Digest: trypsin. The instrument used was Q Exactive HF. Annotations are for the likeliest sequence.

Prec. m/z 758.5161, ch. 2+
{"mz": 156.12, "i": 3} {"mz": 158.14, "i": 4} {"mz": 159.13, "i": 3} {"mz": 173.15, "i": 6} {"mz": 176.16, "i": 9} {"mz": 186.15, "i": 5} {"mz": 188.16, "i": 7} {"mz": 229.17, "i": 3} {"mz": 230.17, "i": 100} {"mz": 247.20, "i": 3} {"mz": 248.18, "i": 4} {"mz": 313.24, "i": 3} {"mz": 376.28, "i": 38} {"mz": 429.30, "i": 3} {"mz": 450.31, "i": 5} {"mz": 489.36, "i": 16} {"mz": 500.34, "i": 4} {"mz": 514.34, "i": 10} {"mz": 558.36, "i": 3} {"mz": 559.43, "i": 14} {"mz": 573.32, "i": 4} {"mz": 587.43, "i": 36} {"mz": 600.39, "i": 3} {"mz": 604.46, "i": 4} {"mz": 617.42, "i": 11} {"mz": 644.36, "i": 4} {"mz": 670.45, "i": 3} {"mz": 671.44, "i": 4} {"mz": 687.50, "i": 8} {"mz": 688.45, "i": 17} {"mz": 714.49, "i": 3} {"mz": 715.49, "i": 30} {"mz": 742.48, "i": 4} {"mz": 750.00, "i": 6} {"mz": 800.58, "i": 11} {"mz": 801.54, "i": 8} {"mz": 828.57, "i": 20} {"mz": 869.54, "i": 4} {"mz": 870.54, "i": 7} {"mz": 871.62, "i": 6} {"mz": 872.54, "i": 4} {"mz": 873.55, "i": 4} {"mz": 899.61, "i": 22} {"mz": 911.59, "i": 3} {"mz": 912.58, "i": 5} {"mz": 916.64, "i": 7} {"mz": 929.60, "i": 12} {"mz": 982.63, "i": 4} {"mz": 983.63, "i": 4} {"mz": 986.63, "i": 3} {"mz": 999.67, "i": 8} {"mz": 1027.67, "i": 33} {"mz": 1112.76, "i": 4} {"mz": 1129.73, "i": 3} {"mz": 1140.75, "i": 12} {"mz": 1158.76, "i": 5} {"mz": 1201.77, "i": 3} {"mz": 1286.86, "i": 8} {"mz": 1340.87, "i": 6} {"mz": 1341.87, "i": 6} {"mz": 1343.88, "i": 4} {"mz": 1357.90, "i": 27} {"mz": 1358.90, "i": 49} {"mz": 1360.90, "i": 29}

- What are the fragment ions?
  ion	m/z
y1	376.28
y2	489.36
y3	617.42
y4	688.45
y5	801.54
y6	929.60
b1	587.43
b2	715.49
b3	828.57
b4	899.61
b4++	450.31
b5	1027.67
b5++	514.34
b6	1140.75
y3-NH3	600.39
y4-H2O	670.45
y6-NH3	912.58
a1	559.43
a2	687.50
a3	800.58
a4	871.62
a5	999.67
a6	1112.76
p-NH3++	750.00
tag ion	230.17

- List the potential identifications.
  [+229.1629]-K[+229.1629]QLAQIK[+229.1629] 0.99

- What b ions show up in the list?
  b1, b2, b3, b4, b5 and b6.

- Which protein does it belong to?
  Transitional endoplasmic reticulum ATPase (Vcp, Q01853), residues 211 to 217.

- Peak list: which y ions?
  y1, y2, y3, y4, y5 and y6.

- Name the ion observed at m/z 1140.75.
  m/z 1140.75 is labelled b6, which refers to the first 6 residues (KQLAQI), charge 1+.